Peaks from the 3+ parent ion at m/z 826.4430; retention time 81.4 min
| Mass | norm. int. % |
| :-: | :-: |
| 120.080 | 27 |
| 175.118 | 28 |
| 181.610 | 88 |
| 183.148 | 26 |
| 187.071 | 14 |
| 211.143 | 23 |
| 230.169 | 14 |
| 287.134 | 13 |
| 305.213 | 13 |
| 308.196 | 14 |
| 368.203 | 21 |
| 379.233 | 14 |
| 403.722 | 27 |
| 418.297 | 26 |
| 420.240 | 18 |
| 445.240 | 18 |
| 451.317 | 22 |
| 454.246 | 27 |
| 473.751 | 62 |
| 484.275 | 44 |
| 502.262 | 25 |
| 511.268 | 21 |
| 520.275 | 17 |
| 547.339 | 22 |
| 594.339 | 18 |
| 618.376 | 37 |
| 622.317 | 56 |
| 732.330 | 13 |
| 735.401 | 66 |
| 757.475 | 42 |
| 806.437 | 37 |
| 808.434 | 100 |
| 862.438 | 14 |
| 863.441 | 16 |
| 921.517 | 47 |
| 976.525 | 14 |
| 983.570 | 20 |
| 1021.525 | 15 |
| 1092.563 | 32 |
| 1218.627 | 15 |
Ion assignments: [(175.118, "y1"), (862.438, "y6"), (594.339, "b3"), (808.434, "b5"), (921.517, "b6"), (732.330, "y5-NH3"), (305.213, "whole tag"), (863.441, "y6 M+1")]
Peptide matches:
1) (tmtpro)-TSTVDLPIENQLLW(diox)QIDR (0.35)
2) other (0.65)
Measured neutral mass: 2476.307 Da

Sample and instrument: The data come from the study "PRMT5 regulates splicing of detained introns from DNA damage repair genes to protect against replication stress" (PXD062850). This one is from Homo sapiens. Conditions of this sample: material: Merkel cell carcinoma cells. The digestion used trypsin. Instrument and fragmentation method: Orbitrap Eclipse, HCD.